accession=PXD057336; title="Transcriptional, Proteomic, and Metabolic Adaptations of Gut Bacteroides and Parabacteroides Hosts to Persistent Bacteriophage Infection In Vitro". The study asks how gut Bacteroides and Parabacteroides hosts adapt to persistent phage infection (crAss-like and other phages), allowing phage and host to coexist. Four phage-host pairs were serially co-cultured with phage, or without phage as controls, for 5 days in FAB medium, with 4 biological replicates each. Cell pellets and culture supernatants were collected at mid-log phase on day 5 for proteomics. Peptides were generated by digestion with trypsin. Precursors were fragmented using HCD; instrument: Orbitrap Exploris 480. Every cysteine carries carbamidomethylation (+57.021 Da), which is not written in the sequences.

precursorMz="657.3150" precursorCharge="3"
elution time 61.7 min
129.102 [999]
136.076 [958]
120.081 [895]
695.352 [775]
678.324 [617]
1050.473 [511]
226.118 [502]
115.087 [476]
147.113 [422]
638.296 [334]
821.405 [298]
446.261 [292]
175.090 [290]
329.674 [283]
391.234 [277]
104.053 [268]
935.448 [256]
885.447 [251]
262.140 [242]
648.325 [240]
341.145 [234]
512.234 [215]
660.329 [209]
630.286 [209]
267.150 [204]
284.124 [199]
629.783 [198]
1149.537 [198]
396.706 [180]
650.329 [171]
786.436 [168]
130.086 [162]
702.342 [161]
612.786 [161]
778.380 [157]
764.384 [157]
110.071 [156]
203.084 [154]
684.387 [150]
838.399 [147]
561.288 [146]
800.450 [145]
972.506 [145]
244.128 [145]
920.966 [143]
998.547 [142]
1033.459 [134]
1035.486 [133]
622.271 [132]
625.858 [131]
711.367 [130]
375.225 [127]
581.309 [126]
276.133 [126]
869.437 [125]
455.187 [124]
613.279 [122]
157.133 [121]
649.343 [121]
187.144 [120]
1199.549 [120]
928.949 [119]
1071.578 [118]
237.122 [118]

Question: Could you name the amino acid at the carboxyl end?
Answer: The residue is lysine (K).

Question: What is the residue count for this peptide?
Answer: The peptide has 17 residues.

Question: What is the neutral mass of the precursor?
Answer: Neutral mass = 3 × (m/z − 1.00728) = 1968.923 Da.

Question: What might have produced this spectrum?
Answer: KFFTGNPQDNYPDALDK (secure)

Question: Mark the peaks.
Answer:
immonium F: 120.08
y1-H2O: 129.10
y1-NH3: 130.09
immonium Y: 136.08
y1: 147.11
internal-PQ: 226.12
y2-H2O: 244.13
y2: 262.14
internal-PDA: 284.12
y6^2+: 329.67
internal-PQD: 341.15
y3: 375.23
b7^2+: 396.71
y4: 446.26
internal-NPQD: 455.19
internal-PDALD: 512.23
y5: 561.29
b5: 581.31
y11-NH3^2+: 629.78
y11-NH3^2+ iso1: 630.29
y11^2+: 638.30
b6-NH3: 678.32
b6: 695.35
y7: 821.41
y8: 935.45
b9: 1035.49
y9: 1050.47
b10: 1149.54

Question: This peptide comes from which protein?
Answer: 2-oxoglutarate carboxylase large subunit (cfiA, A0A6N2TGH1, Bacteroides intestinalis), residues 420 to 436; it is shared, with other genes numbering 3.